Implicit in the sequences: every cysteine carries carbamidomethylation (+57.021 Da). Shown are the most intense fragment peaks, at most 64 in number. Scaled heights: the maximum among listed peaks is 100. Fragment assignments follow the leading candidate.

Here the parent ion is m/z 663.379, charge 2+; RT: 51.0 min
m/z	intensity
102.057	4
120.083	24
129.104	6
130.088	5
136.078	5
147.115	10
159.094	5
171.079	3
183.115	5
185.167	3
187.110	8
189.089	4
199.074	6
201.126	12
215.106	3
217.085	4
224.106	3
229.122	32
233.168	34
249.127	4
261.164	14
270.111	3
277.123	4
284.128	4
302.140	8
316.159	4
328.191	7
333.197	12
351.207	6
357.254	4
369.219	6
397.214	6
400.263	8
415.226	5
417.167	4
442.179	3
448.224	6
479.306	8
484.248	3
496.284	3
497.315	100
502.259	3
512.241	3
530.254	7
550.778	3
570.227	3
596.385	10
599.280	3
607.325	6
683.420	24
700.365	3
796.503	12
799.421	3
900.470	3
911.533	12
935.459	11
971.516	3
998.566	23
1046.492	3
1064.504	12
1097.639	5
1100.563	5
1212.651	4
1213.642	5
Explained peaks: y1 147.115 | y4 400.263 | y5 497.315 | y6 596.385 | y7 683.420 | y8 796.503 | y9 911.533 | y10 998.566 | y11 1097.639 | b2 229.122 | b3 328.191 | b4 415.226 | b5 530.254 | y1-H2O 129.104 | y1-NH3 130.088 | b4-H2O 397.214 | b5-H2O 512.241 | a2 201.126 | a5 502.259 | internal VS 187.110 | internal DV 215.106 | internal DVS-H2O 284.128 | internal DVS 302.140 | internal VPPG 351.207 | internal DVSD 417.167
Peptide: LDVSDLSVPPGVK [0.99]
PTMs: none; Elemental formula: C59H100N14O20; Calculated mass: 1324.7238 Da; Protein match: RNA polymerase sigma factor SigA (sigA, A0A1D2LHL7); Species: Brochothrix thermosphacta

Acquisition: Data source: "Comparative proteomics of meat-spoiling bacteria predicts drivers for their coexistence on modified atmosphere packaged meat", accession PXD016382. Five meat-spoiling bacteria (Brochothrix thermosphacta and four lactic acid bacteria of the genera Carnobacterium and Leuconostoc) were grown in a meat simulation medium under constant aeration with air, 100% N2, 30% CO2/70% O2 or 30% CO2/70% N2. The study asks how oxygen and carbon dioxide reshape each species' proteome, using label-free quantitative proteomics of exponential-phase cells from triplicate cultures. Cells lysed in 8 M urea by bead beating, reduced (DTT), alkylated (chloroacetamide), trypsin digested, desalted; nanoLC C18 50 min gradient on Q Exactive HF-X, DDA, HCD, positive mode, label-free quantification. Sample details: material: bacterial cells; medium: meat simulation medium; time: exponential growth phase. Protein digestion was performed with trypsin. Mass spectrometer: Q Exactive HF-X. Fragmentation method: HCD.